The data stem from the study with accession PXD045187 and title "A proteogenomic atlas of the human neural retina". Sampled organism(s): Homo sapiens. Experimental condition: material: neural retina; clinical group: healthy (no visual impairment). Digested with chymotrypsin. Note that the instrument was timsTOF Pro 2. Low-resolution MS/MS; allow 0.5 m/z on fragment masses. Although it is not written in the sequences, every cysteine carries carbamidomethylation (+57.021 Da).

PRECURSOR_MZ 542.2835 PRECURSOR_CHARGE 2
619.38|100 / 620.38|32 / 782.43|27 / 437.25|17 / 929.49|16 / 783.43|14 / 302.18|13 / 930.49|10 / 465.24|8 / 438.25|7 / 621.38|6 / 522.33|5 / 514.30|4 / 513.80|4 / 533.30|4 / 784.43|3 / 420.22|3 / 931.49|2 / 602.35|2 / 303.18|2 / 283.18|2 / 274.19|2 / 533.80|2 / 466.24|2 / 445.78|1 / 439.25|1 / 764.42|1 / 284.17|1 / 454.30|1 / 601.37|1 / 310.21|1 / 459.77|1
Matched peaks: 522.33 is y4; 619.38 is y5 +P; 782.43 is y6 +Y; 929.49 is y7 +F; 513.80 is y8^2+ +P; 302.18 is b3 +GPF; 465.24 is b4 +Y; 601.37 is y5-H2O; 602.35 is y5-NH3; 764.42 is y6-H2O; 274.19 is a3; 437.25 is a4; 533.30 is prec-H2O^2+; 466.24 is b4 iso1; 620.38 is y5 iso1; 783.43 is y6 iso1; 930.49 is y7 iso1
Call: GPFYPSRLF (99%)
Formula: C54H74N12O12
Calculated monoisotopic mass: 1082.5549 Da
Precursor error: -2.3 ppm
Matched intensity: 87%
Backbone bonds with an ion: 5 of 8
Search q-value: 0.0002
Organism: Homo sapiens